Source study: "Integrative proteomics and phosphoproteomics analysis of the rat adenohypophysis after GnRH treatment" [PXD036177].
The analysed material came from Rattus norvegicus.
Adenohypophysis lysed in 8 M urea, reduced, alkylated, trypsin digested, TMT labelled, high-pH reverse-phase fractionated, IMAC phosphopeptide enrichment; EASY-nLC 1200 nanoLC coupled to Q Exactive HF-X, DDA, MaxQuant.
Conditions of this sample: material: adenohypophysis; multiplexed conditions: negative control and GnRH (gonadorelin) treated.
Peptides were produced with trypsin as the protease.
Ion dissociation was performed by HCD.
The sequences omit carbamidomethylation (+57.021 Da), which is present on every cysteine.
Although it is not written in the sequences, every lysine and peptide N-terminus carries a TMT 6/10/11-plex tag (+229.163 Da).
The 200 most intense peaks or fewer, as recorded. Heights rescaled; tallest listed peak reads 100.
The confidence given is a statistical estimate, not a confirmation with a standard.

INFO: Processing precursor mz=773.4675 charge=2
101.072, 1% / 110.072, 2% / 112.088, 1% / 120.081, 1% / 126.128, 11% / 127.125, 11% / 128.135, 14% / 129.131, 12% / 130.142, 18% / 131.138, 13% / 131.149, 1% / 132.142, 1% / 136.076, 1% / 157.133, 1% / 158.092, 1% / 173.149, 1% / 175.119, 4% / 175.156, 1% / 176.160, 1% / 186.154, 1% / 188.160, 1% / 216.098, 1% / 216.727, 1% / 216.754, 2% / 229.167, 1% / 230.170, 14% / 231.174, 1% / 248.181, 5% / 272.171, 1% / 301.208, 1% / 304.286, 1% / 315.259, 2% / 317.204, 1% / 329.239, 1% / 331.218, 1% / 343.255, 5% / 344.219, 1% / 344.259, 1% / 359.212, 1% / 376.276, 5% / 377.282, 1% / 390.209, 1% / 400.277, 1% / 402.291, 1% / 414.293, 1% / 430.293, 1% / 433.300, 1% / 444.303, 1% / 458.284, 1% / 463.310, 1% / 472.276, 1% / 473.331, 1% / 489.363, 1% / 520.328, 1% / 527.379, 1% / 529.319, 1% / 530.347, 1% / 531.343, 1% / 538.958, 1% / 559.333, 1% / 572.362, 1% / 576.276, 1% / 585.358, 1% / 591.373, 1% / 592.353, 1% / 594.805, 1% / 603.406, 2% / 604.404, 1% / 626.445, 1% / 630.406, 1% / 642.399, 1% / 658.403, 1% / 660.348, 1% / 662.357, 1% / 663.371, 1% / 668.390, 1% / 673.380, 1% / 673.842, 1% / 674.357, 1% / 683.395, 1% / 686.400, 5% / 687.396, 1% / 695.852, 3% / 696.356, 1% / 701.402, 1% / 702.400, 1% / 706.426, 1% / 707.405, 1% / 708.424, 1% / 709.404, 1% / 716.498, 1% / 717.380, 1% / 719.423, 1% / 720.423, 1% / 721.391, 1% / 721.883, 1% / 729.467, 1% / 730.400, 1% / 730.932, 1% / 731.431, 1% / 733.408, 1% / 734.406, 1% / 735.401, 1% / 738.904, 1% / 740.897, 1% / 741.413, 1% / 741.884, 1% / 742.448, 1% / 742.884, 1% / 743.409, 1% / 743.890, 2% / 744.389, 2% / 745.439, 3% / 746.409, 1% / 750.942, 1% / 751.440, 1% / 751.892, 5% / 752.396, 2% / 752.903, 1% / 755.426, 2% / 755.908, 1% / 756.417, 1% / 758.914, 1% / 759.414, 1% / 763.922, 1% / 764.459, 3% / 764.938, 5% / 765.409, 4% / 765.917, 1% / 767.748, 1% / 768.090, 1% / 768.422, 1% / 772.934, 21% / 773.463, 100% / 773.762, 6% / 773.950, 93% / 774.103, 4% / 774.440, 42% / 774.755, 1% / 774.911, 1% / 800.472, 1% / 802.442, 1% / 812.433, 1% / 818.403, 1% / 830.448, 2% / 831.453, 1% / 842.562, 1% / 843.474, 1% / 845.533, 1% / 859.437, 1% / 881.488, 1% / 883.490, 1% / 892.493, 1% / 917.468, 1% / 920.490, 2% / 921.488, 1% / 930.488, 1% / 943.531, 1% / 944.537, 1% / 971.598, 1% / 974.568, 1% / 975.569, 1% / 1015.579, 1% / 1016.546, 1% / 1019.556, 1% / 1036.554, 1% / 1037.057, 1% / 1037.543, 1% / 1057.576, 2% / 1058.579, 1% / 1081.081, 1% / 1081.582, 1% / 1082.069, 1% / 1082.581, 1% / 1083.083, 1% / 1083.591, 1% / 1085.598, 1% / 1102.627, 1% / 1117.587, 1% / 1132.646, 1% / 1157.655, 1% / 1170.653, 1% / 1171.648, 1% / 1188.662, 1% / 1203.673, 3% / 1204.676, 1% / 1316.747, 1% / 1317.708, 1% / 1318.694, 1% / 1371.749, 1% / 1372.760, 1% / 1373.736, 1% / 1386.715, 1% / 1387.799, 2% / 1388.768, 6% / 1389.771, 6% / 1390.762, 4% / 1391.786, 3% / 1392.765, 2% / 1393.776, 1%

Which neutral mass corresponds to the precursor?
That works out to 1544.920 Da: (m/z − 1.00728) × 2.

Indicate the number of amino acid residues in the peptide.
It contains 9 residues.

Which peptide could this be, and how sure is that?
LTQEEINLK - near certain, 99%

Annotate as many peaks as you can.
376.276 y(1) +K; 489.363 y(2) +L; 603.406 y(3) +N; 716.498 y(4) +I; 845.533 y(5) +E; 974.568 y(6) +E; 1102.627 y(7) +Q; 1203.673 y(8) +T; 343.255 b(1) +L; 444.303 b(2) +T; 572.362 b(3) +Q; 701.402 b(4) +E; 830.448 b(5) +E; 943.531 b(6) +I; 1057.576 b(7) +N; 1170.653 b(8) +L; 1085.598 y(7)-NH3; 683.395 b(4)-H2O; 812.433 b(5)-H2O; 315.259 a(1); 764.459 p-H2O 2+; 773.463 p 2+; 101.072 imm Q; 230.170 cleaved tag; 126.128 reporter; 127.125 reporter; 128.135 reporter; 129.131 reporter; 130.142 reporter; 131.138 reporter; 131.149 reporter; 132.142 reporter iso1; 231.174 cleaved tag iso1; 344.259 b(1) iso1; 377.282 y(1) iso1; 604.404 y(3) iso1; 702.400 b(4) iso1; 831.453 b(5) iso1; 944.537 b(6) iso1; 975.569 y(6) iso1; 1058.579 b(7) iso1; 1171.648 b(8) iso1; 1204.676 y(8) iso1

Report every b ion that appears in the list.
b1, b2, b3, b4, b5, b6, b7 and b8.

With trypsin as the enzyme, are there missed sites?
Zero.

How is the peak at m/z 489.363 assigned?
m/z 489.363 = y(2); the last 2 residues (LK), charge 1+.